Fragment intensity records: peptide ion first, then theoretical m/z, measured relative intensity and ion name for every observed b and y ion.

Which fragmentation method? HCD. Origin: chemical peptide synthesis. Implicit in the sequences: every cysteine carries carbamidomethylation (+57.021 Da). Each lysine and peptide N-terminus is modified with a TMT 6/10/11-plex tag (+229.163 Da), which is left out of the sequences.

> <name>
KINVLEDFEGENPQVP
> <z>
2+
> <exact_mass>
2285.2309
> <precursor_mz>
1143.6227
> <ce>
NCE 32
116.071	3.0 y1
215.139	3.0 y2
343.198	1.0 y3
440.250	12.0 y4
587.428	10.0 b1
700.512	6.0 b2
709.426	10.0 b8²⁺
773.948	27.0 b9²⁺
802.458	17.0 b10²⁺
814.555	4.0 b3
866.980	53.0 b11²⁺
913.624	9.0 b4
924.001	100.0 b12²⁺
972.528	16.0 b13²⁺
1026.708	8.0 b5
1036.557	32.0 b14²⁺
1086.091	6.0 b15²⁺
1155.750	7.0 b6
1270.777	17.0 b7
1417.846	4.0 b8
1546.888	7.0 b9
1603.910	1.0 b10
1732.952	5.0 b11
1846.995	7.0 b12
//

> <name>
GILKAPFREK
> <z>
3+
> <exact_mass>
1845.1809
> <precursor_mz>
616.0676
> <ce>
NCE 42
287.192	52.3 b1
331.213	4.5 y3²⁺
376.276	100.0 y1
400.276	59.1 b2
435.812	22.7 b4²⁺
453.274	9.1 y5²⁺
471.331	25.0 b5²⁺
488.793	9.1 y6²⁺
505.318	27.3 y2
513.360	34.1 b3
593.392	11.4 b7²⁺
661.419	4.5 y3
667.421	11.4 y7²⁺
671.442	11.4 b8²⁺
723.964	13.6 y8²⁺
735.964	9.1 b9²⁺
808.488	9.1 y4
870.618	11.4 b4
905.541	15.9 y5
941.655	9.1 b5
976.578	13.6 y6
1333.836	6.8 y7
//

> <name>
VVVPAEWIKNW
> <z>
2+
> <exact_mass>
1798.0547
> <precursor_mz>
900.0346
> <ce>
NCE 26
329.239	25.0 b1
428.307	32.0 b2
527.375	87.0 b3
636.851	3.0 y8²⁺
676.398	9.0 y3
686.385	2.0 y9²⁺
695.465	3.0 b5
740.968	19.0 b9²⁺
789.482	6.0 y4
797.990	24.0 b10²⁺
824.508	10.0 b6
975.561	11.0 y5
1010.587	4.0 b7
1104.604	3.0 y6
1123.671	6.0 b8
1175.641	3.0 y7
1272.694	100.0 y8
1371.762	20.0 y9
1470.831	24.0 y10
//

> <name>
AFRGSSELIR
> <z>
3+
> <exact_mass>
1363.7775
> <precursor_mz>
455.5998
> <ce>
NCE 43
175.119	100.0 y1
288.203	14.0 y2
301.207	44.0 b1
302.692	9.0 b3²⁺
331.203	6.0 b4²⁺
374.719	3.0 b5²⁺
401.287	31.0 y3
418.235	14.0 b6²⁺
448.276	24.0 b2
459.262	3.0 y8²⁺
482.756	90.0 b7²⁺
530.330	14.0 y4
532.796	5.0 y9²⁺
539.298	12.0 b8²⁺
617.362	17.0 y5
704.394	9.0 y6
761.415	25.0 y7
964.505	6.0 b7
1077.589	1.0 b8
//

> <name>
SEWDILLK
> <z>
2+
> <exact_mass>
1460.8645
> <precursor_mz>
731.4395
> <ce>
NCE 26
376.276	50.0 y1
446.245	33.3 b2
489.360	33.3 y2
602.444	33.3 y3
715.528	100.0 y4
747.351	100.0 b4
860.435	33.3 b5
973.519	33.3 b6
1016.634	33.3 y6
1086.603	33.3 b7
//

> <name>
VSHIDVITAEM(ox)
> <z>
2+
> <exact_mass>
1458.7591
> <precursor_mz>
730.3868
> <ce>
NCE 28
166.053	48.0 y1
295.096	36.0 y2
329.239	3.0 b1
366.133	26.0 y3
391.224	57.0 b5²⁺
440.758	100.0 b6²⁺
467.181	32.0 y4
497.300	35.0 b7²⁺
547.824	26.0 b8²⁺
553.330	14.0 b3
580.265	4.0 y5
583.343	13.0 b9²⁺
647.864	24.0 b10²⁺
666.414	16.0 b4
781.441	31.0 b5
880.509	33.0 b6
993.593	42.0 b7
1094.641	13.0 b8
1165.678	9.0 b9
1294.720	6.0 b10
//

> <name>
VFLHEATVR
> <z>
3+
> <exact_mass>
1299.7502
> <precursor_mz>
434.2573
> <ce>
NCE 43
175.119	38.0 y1
274.187	6.0 y2
329.239	97.0 b1
356.690	5.0 y6²⁺
363.729	6.0 b4²⁺
375.235	7.0 y3
428.250	6.0 b5²⁺
446.272	29.0 y4
463.768	1.0 b6²⁺
476.307	100.0 b2
575.315	28.0 y5
589.391	34.0 b3
712.374	6.0 y6
//

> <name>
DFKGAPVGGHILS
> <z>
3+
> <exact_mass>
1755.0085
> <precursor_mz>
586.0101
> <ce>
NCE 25
110.071	29.4 imm. H
219.134	11.8 y2
332.218	5.9 y3
489.295	17.6 b5²⁺
587.355	17.6 b7²⁺
615.866	11.8 b8²⁺
644.377	76.5 b9²⁺
712.906	100.0 b10²⁺
769.448	11.8 b11²⁺
//

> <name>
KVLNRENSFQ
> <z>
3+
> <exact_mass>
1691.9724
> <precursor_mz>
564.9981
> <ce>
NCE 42
147.076	100.0 y1
294.145	21.0 y2
294.218	41.0 b1²⁺
343.752	49.0 b2²⁺
400.294	44.0 b3²⁺
457.315	50.0 b4²⁺
535.366	10.0 b5²⁺
587.428	21.0 b1
599.887	14.0 b6²⁺
656.909	20.0 b7²⁺
700.425	23.0 b8²⁺
780.363	8.0 y6
894.406	11.0 y7
1007.490	21.0 y8
1106.559	14.0 y9
//